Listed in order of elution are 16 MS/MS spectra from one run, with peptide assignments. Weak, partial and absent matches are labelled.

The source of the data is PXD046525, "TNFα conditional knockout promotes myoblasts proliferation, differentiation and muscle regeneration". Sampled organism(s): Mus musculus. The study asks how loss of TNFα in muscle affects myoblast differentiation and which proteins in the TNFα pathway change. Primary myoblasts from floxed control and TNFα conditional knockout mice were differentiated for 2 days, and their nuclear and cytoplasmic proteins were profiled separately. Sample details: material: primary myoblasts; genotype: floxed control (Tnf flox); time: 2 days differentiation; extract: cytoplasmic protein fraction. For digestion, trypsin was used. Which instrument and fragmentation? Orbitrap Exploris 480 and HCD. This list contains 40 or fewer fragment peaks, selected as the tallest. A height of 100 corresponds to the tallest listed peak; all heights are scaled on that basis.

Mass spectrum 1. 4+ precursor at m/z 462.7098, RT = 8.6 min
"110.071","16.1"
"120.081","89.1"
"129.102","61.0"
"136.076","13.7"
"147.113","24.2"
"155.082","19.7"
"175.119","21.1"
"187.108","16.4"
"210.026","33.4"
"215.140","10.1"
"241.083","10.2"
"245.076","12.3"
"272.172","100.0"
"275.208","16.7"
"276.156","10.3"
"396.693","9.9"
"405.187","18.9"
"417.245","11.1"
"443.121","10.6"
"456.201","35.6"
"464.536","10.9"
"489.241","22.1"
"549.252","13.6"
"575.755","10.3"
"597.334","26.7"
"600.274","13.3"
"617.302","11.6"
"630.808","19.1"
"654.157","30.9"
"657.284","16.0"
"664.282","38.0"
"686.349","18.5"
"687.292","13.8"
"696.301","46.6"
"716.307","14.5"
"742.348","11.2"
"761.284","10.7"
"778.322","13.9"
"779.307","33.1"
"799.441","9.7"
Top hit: unassigned

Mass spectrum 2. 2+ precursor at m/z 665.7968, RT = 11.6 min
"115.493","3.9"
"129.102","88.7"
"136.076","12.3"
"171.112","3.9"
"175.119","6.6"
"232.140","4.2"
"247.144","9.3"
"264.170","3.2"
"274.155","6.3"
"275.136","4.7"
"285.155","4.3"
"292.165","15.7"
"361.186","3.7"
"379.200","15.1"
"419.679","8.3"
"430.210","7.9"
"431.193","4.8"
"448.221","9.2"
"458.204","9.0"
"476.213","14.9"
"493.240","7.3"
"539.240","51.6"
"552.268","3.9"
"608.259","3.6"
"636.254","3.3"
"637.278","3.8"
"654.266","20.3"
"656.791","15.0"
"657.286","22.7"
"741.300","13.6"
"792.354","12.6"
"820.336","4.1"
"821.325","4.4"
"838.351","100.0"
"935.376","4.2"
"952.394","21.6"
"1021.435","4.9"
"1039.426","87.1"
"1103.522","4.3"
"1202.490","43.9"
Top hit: KNVEAMSGMEGR with a sodium ion in place of a proton (+21.982 Da) (unlocalised)
Conf.: 40%
Interpreted peaks: 838.351 [y8], 1202.490 [y11], 657.286 [precursor-17^2], 952.394 [b9-18], 656.791 [precursor-18^2], 476.213 [b4-17], 419.679 [y8^2], 493.240 [b4], 175.119 [y1], 821.325 [y8-17], 232.140 [y2], 820.336 [y8-18], 361.186 [y3]

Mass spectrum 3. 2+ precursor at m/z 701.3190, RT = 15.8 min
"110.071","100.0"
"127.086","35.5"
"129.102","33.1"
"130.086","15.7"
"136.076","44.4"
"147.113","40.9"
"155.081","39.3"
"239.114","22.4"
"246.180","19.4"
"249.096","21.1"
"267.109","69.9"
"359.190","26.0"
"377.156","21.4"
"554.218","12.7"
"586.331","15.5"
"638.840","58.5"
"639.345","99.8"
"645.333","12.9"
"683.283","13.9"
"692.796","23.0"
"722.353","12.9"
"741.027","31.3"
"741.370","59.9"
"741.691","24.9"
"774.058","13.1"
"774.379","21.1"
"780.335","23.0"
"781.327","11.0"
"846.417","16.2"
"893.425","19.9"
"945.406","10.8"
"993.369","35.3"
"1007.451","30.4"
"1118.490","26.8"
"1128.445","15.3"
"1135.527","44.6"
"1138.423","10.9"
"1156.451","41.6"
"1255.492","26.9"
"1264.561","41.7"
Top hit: HEQGID(-18.01)C(+57.02)GGGYVK
Conf.: 80%
Interpreted peaks: 110.071 [imm. H], 267.109 [b2], 1135.527 [y11], 136.076 [imm. Y], 1264.561 [y12], 1156.451 [b11], 147.113 [y1], 993.369 [b10], 129.102 [y1-18], 1007.451 [y10], 1255.492 [b12], 1118.490 [y11-17], 692.796 [precursor-17^2], 239.114 [a2], 377.156 [b3-18], 249.096 [b2-18], 246.180 [y2], 130.086 [y1-17], 1128.445 [a11], 1138.423 [b11-18]

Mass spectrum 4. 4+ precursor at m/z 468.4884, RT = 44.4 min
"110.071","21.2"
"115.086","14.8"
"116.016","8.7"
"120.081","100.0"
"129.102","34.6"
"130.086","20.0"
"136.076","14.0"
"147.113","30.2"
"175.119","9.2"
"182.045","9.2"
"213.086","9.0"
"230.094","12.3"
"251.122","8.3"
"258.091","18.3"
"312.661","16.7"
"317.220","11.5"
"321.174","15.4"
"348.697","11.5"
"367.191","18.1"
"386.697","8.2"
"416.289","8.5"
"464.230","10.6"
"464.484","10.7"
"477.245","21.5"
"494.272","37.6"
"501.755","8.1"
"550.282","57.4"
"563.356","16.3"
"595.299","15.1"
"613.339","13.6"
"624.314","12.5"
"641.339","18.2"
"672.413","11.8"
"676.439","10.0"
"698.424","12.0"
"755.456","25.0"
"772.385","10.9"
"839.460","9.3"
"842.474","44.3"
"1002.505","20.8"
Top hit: KDIHFMPC(+57.02)SGLT(-18.01)GANLK
Conf.: 75%
Could also be: KDIHFMPC(+57.02)SGLT(-18.01)GANIK 10%
Interpreted peaks for the leading candidate: 120.081 [imm. F], 550.282 [y11^2], 842.474 [y9], 494.272 [b4], 129.102 [y1-18], 147.113 [y1], 477.245 [b4-17], 110.071 [imm. H], 1002.505 [y10], 130.086 [y1-17], 258.091 [internal-PC(+57.02)], 641.339 [b5], 312.661 [b5-17^2], 321.174 [b5^2], 624.314 [b5-17], 230.094 [internal-PC(+57.02)-28], 698.424 [y7], 772.385 [b6], 464.484 [precursor-17^4 isotope], 464.230 [precursor-17^4], 386.697 [b6^2], 501.755 [y10^2]

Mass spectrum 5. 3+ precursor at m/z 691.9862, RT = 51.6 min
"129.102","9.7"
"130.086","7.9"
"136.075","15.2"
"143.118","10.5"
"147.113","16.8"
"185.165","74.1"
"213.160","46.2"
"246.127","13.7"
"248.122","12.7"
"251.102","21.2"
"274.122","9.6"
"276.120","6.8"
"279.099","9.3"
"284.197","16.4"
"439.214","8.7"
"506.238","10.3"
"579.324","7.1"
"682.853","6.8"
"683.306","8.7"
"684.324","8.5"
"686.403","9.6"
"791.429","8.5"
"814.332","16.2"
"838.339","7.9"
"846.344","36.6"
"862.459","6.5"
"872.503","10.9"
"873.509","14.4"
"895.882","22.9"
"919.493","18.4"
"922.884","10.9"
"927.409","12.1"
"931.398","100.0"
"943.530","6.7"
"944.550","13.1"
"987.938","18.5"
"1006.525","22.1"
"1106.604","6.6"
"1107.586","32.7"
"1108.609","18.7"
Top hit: VLAVNQENEQLMEDYEK with a sodium ion in place of a proton (+21.982 Da); the site is not settled
Conf.: 90%
Organism: Mus musculus
Interpreted peaks: 931.398 [y15^2], 185.165 [a2], 213.160 [b2], 846.344 [y13^2], 895.882 [y14^2], 251.102 [internal-DY-28], 987.938 [y16^2], 147.113 [y1], 284.197 [b3], 814.332 [y6], 136.075 [imm. Y], 927.409 [y7], 922.884 [y15-17^2], 129.102 [y1-18], 279.099 [internal-DY], 439.214 [y3], 130.086 [y1-17]

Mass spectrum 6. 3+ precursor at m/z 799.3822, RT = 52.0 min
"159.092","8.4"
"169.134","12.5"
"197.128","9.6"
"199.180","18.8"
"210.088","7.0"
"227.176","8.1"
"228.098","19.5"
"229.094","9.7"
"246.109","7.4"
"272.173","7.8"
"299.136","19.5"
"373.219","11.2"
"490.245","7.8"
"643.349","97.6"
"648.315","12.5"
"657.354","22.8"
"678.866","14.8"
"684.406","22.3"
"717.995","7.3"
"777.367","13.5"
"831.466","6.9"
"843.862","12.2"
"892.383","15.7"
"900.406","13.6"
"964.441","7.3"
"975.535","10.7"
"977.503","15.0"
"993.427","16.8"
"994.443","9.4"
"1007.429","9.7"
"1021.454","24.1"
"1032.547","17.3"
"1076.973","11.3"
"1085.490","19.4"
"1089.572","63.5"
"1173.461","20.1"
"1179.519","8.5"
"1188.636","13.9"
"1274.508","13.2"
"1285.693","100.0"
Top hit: not identified

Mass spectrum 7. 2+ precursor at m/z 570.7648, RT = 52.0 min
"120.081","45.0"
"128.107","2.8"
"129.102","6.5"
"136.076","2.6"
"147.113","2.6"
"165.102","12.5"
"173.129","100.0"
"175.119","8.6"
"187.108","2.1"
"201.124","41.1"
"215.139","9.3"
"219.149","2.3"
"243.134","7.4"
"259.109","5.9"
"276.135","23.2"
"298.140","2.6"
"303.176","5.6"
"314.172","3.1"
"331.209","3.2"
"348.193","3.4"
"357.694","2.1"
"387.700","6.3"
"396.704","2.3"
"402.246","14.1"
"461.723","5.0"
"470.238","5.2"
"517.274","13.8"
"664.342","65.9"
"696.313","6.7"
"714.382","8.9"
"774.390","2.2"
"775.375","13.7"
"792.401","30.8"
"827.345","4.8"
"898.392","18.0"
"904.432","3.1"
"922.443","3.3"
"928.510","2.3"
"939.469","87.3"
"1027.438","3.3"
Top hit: LEAMCFDGVR
Conf.: 85%
Calculated mass: 1139.5104 Da
Cleavages seen: 6 of 9
Order not shown by the fragments: C5-D7, G8-V9
Interpreted peaks: 120.081 [imm. F], 898.392 [y8], 215.139 [a2], 175.119 [y1], 243.134 [b2], 696.313 [y6], 1027.438 [y9], 331.209 [y3], 314.172 [b3]

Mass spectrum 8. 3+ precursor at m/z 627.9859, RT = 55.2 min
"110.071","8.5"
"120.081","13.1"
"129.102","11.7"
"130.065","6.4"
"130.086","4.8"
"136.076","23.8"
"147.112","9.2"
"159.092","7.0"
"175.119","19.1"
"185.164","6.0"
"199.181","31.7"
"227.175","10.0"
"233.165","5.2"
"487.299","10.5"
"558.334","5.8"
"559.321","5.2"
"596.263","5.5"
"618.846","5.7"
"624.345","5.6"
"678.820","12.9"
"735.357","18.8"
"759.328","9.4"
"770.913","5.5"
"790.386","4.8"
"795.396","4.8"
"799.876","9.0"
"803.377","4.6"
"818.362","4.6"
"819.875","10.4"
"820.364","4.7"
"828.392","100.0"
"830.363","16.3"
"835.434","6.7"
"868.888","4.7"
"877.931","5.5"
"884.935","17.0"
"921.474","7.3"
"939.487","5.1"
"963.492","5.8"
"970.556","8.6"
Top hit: LLGEIAQGNENYAGIAAR and a sodium ion in place of a proton (+21.982 Da), position not fixed by the fragments
Conf.: 90%
Organism: Mus musculus
Interpreted peaks: 828.392 [y16^2], 199.181 [a2], 136.076 [imm. Y], 175.119 [y1], 735.357 [y14^2], 884.935 [y17^2], 678.820 [y13^2], 487.299 [y5], 819.875 [y16-17^2], 227.175 [b2], 799.876 [y15^2], 835.434 [y8], 558.334 [y6]

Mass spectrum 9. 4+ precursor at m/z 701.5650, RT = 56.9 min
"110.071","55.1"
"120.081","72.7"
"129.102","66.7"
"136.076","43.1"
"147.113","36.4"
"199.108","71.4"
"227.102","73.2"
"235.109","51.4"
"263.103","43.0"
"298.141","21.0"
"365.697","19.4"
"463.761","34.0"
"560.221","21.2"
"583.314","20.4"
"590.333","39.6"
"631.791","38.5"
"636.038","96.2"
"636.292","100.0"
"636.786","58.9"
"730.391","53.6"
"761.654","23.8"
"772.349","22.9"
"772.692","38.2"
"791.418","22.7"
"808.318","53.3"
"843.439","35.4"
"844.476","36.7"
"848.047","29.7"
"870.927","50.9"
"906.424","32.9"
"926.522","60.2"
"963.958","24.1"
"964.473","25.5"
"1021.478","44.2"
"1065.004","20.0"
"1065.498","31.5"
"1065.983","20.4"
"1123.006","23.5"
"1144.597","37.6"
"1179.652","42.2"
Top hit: FDPEAN(+0.98)SDDAC(+57.02)TYHPGVPVFHDALK
Conf.: 70%
Could also be: FDPEANSDDAC(+57.02)TYHPGVPVFHDALK at M+1 10%
Interpreted peaks for the leading candidate: 636.292 [y23^4 isotope], 636.038 [y23^4], 227.102 [internal-PE], 120.081 [imm. F], 199.108 [internal-PE-28], 129.102 [y1-18], 926.522 [y8], 110.071 [imm. H], 730.391 [y6], 235.109 [a2], 870.927 [y15^2], 1021.478 [y18^2], 136.076 [imm. Y], 263.103 [b2], 1179.652 [y11], 590.333 [y11^2], 147.113 [y1], 463.761 [y8^2], 1065.498 [y19^2 isotope], 963.958 [y17^2], 772.349 [y21^3], 298.141 [internal-PEA], 583.314 [y5], 1065.004 [y19^2], 365.697 [y6^2]

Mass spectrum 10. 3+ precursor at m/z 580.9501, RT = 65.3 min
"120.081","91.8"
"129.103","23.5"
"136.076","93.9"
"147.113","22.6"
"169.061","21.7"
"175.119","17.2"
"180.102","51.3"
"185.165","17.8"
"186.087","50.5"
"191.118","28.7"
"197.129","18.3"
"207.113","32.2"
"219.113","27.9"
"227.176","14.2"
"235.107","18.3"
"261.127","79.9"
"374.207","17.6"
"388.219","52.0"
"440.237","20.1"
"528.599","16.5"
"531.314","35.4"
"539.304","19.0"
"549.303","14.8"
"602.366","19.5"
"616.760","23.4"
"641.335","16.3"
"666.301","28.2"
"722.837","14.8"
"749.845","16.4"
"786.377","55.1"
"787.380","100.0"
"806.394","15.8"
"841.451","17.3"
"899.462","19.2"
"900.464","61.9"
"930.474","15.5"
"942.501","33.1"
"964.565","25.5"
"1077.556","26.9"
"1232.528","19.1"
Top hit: YASGGEVFDYLVAHGR
Conf.: 85%
Calculated mass: 1739.8267 Da
Cleavages seen: 6 of 15
Order not shown by the fragments: Y1-A2, S3-V7, D9-L11, A13-G15
Interpreted peaks: 136.076 [imm. Y], 120.081 [imm. F], 207.113 [a2], 1077.556 [y9], 440.237 [y4], 539.304 [y5], 235.107 [b2], 175.119 [y1], 930.474 [y8]

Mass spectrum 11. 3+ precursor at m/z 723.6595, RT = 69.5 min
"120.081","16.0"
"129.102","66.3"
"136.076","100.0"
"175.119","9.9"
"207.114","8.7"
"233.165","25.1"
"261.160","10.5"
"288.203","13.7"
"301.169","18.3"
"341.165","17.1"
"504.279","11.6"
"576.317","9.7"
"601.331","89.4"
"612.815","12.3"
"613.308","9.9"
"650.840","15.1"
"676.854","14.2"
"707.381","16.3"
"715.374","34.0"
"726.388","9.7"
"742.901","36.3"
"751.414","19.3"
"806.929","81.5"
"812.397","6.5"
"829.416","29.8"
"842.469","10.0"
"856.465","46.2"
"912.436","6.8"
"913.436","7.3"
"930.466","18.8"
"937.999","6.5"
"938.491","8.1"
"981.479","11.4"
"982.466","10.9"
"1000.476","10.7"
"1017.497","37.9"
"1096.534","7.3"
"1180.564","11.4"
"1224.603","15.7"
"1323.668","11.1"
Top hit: YAAC(+57.02)NAVGQMATDFAPGFQK + a sodium ion in place of a proton (+21.982 Da) (site open)
Conf.: 40%
Interpreted peaks: 136.076 [imm. Y], 129.102 [y1-18], 120.081 [imm. F], 576.317 [y5], 207.114 [a2], 913.436 [y8-18]

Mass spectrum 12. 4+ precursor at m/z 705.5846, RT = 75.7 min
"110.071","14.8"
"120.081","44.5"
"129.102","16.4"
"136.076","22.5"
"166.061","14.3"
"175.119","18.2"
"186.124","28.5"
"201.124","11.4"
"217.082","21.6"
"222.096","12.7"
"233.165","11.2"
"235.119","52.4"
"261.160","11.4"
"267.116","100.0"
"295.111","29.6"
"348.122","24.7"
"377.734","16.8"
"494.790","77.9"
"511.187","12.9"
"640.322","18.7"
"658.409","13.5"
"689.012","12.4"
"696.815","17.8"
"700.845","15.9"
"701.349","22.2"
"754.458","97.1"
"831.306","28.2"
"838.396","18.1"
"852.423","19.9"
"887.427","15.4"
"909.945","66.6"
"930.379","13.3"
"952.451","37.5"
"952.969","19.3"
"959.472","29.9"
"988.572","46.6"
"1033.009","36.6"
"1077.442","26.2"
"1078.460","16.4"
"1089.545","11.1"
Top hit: MYSEMIFVN(+0.98)GFVHC(+57.02)DPHPGNVLVR
Conf.: 90%
Calculated mass: 2818.3029 Da
Cleavages seen: 11 of 23
Organism: Mus musculus
Order not shown by the fragments: M1-Y2, S3-E4, G10-V12, H13-D15, P16-H17, P18-V23
Interpreted peaks: 267.116 [a2], 754.458 [y7], 494.790 [y9^2], 909.945 [y16^2], 235.119 [internal-PH], 988.572 [y9], 120.081 [imm. F], 1033.009 [y18^2], 959.472 [y17^2], 295.111 [b2], 348.122 [internal-SEM], 136.076 [imm. Y], 701.349 [y12^2 isotope], 217.082 [internal-SE], 852.423 [y15^2], 175.119 [y1], 377.734 [y7^2], 700.845 [y12^2], 110.071 [imm. H], 511.187 [b4], 689.012 [y18^3], 261.160 [internal-IF], 233.165 [internal-IF-28], 1089.545 [y19^2]

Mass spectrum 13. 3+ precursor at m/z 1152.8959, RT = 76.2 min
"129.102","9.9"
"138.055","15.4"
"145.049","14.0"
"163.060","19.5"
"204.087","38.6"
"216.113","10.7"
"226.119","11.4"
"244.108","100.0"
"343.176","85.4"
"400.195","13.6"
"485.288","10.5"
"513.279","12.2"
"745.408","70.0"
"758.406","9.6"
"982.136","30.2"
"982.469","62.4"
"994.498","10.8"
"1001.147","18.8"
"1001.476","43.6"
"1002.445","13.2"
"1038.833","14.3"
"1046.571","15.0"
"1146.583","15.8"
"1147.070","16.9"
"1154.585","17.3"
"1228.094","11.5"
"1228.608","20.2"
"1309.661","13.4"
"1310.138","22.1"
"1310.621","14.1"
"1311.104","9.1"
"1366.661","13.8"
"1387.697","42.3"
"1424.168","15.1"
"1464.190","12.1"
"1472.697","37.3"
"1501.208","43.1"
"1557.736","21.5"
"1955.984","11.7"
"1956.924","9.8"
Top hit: GWVLGPNNYYSFASQQQ(+0.98)KPEDSTIPSTELAK
Conf.: 25%
Could also be: GWVLGPNNYYSFASQQ(+0.98)QKPEDSTIPSTELAK 20%; GWVLGPNNYYSFASQ(+0.98)QQKPEDSTIPSTELAK 20%; GWVLGPN(+0.98)NYYSFASQQQKPEDSTIPSTELAK 10%
Interpreted peaks for the leading candidate: 244.108 [b2], 343.176 [b3], 745.408 [y7], 1001.476 [b9], 1501.208 [y27^2], 1387.697 [y13], 1472.697 [y26^2], 1310.138 [y23^2], 1557.736 [y28^2], 1228.608 [y22^2], 1147.070 [y21^2], 1424.168 [y25^2], 1046.571 [y10], 1038.833 [y28^3], 513.279 [b5], 1464.190 [y26-17^2], 994.498 [y18^2], 216.113 [a2], 485.288 [a5], 129.102 [y1-18], 758.406 [y14^2]

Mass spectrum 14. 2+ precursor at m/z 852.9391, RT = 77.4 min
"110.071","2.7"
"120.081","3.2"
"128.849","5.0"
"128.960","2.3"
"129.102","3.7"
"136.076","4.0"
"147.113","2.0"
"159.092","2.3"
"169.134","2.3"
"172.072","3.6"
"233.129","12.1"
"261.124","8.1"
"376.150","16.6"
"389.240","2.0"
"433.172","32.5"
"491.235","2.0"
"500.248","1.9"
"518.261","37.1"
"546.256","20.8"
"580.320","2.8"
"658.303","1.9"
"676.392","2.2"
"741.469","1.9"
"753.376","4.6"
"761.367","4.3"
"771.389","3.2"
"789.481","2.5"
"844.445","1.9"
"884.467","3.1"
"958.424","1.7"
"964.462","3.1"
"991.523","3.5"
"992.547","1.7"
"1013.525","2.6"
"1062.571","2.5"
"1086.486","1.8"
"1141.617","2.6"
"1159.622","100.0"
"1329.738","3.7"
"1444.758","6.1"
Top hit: PYDGIPASDISSILEK
Conf.: 99%
Calculated mass: 1703.8618 Da
Cleavages seen: 10 of 15
Organism: Mus musculus
Order not shown by the fragments: P1-Y2, S8-D9, S11-I13, L14-E15
Interpreted peaks: 1159.622 [y11], 518.261 [a5], 433.172 [b4], 546.256 [b5], 376.150 [b3], 233.129 [a2], 261.124 [b2], 1444.758 [y14], 136.076 [imm. Y], 1329.738 [y13], 129.102 [y1-18], 991.523 [y9], 580.320 [y11^2], 1141.617 [y11-18], 1062.571 [y10], 789.481 [y7], 676.392 [y6], 147.113 [y1], 389.240 [y3]

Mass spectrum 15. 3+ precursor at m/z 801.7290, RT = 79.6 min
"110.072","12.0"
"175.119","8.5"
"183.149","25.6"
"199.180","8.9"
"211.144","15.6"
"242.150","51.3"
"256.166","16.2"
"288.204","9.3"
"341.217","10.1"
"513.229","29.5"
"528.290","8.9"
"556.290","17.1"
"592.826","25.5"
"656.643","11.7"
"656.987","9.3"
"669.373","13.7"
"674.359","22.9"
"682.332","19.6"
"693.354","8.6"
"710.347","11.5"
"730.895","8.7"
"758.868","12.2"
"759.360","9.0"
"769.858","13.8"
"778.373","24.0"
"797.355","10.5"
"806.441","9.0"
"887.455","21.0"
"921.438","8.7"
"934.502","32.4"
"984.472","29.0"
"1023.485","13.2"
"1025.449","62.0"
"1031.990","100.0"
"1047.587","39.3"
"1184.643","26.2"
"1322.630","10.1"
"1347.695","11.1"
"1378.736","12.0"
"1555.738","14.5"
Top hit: GAIVPAQEVPPPTVPMDYSWAR + a sodium ion in place of a proton (+21.982 Da) (site open)
Conf.: 40%
Interpreted peaks: 1031.990 [y18^2], 1025.449 [y8], 242.150 [b3], 513.229 [y8^2], 887.455 [b9], 682.332 [y5], 1023.485 [y18-17^2], 758.868 [y13^2], 1378.736 [b14], 710.347 [y12^2], 797.355 [y6], 341.217 [b4], 1322.630 [y11], 175.119 [y1]

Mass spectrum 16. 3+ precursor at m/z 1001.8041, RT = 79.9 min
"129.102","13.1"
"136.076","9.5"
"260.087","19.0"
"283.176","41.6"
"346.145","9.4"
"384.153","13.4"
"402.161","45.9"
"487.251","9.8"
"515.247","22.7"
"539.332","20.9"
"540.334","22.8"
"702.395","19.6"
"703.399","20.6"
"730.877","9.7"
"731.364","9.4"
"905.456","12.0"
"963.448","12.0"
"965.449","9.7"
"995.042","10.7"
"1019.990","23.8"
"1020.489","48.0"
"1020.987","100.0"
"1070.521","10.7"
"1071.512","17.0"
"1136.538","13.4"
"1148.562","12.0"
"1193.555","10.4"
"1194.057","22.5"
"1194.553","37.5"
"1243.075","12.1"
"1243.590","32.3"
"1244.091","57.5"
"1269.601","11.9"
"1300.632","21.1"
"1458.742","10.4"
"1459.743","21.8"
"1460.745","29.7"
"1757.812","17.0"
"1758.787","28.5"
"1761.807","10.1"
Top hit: SGDAAIVDMVP(+15.99)GKPMC(+57.02)VESFSDYSPLGR at M+2
Conf.: 50%
Interpreted peaks: 1244.091 [y22^2], 402.161 [b5], 283.176 [internal-GKP], 1194.553 [y21^2], 515.247 [b6], 1300.632 [y23^2], 260.087 [b3], 1071.512 [y19^2], 384.153 [b5-18], 487.251 [a6], 965.449 [y17^2], 136.076 [imm. Y], 346.145 [internal-VDM]